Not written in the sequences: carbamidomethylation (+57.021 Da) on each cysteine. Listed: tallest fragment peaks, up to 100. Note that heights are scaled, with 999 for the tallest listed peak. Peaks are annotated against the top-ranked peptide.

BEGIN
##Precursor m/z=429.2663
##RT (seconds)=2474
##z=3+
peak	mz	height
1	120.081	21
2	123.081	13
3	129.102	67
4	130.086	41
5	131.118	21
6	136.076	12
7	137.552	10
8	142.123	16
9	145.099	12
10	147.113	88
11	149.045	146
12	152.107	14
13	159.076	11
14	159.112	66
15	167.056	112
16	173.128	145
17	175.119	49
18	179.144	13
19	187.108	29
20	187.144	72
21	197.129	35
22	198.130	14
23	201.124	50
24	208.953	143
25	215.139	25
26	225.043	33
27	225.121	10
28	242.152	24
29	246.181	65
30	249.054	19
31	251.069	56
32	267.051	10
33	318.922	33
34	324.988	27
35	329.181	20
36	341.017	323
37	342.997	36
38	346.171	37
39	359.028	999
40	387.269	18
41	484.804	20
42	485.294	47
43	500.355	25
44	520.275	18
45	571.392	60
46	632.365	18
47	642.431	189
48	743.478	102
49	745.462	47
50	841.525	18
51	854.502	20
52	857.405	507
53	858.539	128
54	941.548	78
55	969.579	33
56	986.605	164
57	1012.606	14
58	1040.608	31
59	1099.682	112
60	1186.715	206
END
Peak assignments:
| m/z | ion |
|---|---|
| 147.113 | y1+ +K |
| 246.181 | y2+ +V |
| 632.365 | y5+ +RTE |
| 745.462 | y6+ +L |
| 858.539 | y7+ +L |
| 986.605 | y8+ +Q |
| 1099.682 | y9+ +L |
| 1186.715 | y10+ +S |
| 187.108 | b2+ +VS |
| 1040.608 | b9+ |
| 129.102 | y1-H2O+ |
| 130.086 | y1-NH3+ |
| 969.579 | y8-NH3+ |
| 485.294 | y8-NH3++ |
| 159.112 | a2+ |
| 329.181 | internal-SLQ |
Suggested sequence: VSLQLLRTEVK (0.99)
Calculated monoisotopic mass: 1284.7765 Da | Precursor error: +0.4 ppm | Bonds covered: 8 of 10 | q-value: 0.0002 | Measured neutral mass: 1284.777 Da | Order not shown by the fragments: R7-E9

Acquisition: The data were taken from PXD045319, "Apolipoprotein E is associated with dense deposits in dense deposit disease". Derived from Homo sapiens. The sample: material: laser-microdissected glomeruli (FFPE kidney biopsy). Protein cleavage by trypsin.